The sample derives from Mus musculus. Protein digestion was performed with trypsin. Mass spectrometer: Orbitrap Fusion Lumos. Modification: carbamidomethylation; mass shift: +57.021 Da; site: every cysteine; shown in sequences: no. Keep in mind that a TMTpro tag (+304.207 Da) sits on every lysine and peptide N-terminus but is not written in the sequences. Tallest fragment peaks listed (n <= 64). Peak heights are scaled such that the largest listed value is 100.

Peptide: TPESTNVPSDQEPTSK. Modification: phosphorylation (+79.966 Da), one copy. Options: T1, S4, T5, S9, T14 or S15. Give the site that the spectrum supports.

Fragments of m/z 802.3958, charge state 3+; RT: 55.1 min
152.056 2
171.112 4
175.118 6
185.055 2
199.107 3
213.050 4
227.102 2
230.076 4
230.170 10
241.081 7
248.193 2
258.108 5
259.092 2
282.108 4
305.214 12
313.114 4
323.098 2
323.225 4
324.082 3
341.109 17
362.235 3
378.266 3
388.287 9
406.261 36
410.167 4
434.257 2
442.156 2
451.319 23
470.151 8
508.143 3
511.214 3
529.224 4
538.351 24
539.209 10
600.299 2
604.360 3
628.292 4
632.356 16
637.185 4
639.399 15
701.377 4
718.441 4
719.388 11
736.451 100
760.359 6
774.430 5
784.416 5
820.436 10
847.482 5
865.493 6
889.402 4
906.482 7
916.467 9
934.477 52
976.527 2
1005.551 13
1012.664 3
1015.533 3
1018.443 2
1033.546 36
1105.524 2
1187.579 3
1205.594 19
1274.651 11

A fit to b5 at 820.436, b6 at 934.477 and b7 at 1033.546 is obtained with S9 and not with T5. Agreement with b4 at 719.388, b6 at 934.477 and b7 at 1033.546 is found for S9 but not for S4. The ions y3 at 639.399, y4 at 736.451 and y5 at 865.493 fit S9 and not T14. The answer is S9, corresponding to TPESTNVPS(+79.97)DQEPTSK.

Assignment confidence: 0.99
Fragment assignments: 451.319: y1; 538.351: y2; 639.399: y3; 736.451: y4; 865.493: y5; 406.261: b1; 632.356: b3; 719.388: b4; 820.436: b5; 934.477: b6; 1033.546: b7; 718.441: y4-H2O; 847.482: y5-H2O; 976.527: y6-NH3; 1274.651: y9-H3PO4; 701.377: b4-H2O; 916.467: b6-H2O; 1015.533: b7-H2O; 378.266: a1; 604.360: a3; 906.482: a6; 1005.551: a7; 171.112: internal PT-CO; 199.107: internal PT; 227.102: internal PE; 258.108: internal QE; 508.143: internal PS(+79.97)DQ; 529.224: internal PESTN; 628.292: internal PESTNV; 637.185: internal PS(+79.97)DQE; 305.214: cleaved tag